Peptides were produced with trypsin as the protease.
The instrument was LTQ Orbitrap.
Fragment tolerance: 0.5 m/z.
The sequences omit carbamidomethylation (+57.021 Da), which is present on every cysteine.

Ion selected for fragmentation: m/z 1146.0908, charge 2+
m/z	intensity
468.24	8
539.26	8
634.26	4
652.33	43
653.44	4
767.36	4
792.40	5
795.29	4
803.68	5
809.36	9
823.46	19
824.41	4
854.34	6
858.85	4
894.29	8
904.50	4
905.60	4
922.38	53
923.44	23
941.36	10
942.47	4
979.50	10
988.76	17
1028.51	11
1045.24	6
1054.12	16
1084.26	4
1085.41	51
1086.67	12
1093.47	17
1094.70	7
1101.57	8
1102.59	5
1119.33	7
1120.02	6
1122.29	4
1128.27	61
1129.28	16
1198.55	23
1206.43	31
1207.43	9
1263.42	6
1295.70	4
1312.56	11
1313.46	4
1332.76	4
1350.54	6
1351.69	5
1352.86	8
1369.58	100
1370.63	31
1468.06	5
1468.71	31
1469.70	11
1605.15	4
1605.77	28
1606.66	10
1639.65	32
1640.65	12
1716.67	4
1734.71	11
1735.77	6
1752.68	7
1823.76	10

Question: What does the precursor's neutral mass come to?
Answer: 2290.167 Da = 2 × (m/z − 1.00728).

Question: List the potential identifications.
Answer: LAMLQEHVGNLGSSSDLASTVR(+6)
Probability: 0.99
Close rivals: none

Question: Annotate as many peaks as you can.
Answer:
y4: 468.24
y6-H2O: 634.26
y6: 652.33
y6 13C: 653.44
y7: 767.36
a7: 795.29
b7: 823.46
b7 13C: 824.41
y8: 854.34
y17-H2O 2+: 858.85
a8: 894.29
b8-H2O: 904.50
b8: 922.38
y9: 941.36
y9 13C: 942.47
b9: 979.50
y19 2+: 988.76
y10: 1028.51
y20 2+: 1054.12
y11: 1085.41
b10: 1093.47
y12: 1198.55
b11: 1206.43
b11 13C: 1207.43
b12: 1263.42
y13-NH3: 1295.70
y13: 1312.56
y13 13C: 1313.46
b13: 1350.54
y14: 1369.58
y14 13C: 1370.63
y15: 1468.71
y15 13C: 1469.70
y16: 1605.77
y16 13C: 1606.66
b16: 1639.65
b16 13C: 1640.65
y17 or b17-H2O: 1734.71
b17: 1752.68
b18: 1823.76

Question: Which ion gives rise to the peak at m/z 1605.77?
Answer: The ion y16 gives the peak at m/z 1605.77; it corresponds to the last 16 residues (HVGNLGSSSDLASTVR), charge 1+.

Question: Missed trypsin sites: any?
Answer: It has none.

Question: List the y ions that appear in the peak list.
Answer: y4, y6, y7, y8, y9, y10, y11, y12, y13, y14, y15, y16, y19 and y20.

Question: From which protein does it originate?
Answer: Cytoskeleton-associated protein 4 (Ckap4, Q8BMK4), residues 428 to 449.